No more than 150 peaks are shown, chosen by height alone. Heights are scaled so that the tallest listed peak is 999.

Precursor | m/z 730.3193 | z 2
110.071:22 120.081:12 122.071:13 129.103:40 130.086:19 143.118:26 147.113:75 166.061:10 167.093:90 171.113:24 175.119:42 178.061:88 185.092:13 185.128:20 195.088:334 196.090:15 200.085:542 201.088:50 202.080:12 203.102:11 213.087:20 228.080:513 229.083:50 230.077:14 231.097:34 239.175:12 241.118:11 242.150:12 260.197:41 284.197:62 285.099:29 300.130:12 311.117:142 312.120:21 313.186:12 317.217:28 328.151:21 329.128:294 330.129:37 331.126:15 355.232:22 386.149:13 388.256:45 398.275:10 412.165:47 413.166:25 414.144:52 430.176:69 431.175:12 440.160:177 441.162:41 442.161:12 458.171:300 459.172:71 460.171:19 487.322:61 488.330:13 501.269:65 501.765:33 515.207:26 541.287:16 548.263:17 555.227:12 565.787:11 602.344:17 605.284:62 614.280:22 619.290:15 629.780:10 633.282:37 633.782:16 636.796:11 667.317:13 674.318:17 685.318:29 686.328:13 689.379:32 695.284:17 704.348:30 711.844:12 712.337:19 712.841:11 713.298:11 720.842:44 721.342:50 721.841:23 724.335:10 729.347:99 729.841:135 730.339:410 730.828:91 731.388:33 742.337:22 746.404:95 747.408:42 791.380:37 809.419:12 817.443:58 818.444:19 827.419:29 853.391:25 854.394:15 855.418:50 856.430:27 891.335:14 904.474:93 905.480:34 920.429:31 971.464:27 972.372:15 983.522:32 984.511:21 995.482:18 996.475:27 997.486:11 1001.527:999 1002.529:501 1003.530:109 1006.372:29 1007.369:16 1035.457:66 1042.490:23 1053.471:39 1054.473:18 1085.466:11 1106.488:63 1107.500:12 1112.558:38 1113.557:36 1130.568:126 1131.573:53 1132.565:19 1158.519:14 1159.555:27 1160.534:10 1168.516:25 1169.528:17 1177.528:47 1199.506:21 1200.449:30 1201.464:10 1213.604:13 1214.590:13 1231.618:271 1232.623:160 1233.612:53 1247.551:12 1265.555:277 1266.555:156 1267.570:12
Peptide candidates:
1. GHPDAESFEDDLK, very high
Modified residues: none; Elemental formula: C62H90N16O25; Calculated monoisotopic mass: 1458.6263 Da; Bonds covered: 7 of 12; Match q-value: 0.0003; Observed mass: 1458.624 Da
Peak identities:
110.071	Imm-H
120.081	Imm-F
129.103	y1-H2O
130.086	y1-NH3
147.113	y1
167.093	a2
195.088	b2
196.090	b2 iso1
260.197	y2
412.165	b8-H2O++
619.290	y5
633.282	y11++
633.782	y11++ iso1
853.391	y7
854.394	y7 iso1
1035.457	y9-H2O
1053.471	y9
1054.473	y9 iso1
1168.516	y10
1169.528	y10 iso1
1200.449	b11
1247.551	y11-H2O
1265.555	y11
1266.555	y11 iso1

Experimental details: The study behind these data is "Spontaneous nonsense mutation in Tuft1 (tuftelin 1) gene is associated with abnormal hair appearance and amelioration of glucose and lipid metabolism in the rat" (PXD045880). In terms of species, the sample is from Rattus norvegicus. The sample: strain: BXH6 recombinant inbred; material: liver; genotype: Tuft1 nonsense mutant. Proteolytic enzyme: trypsin. Recorded with HCD fragmentation (instrument: Orbitrap Exploris 480).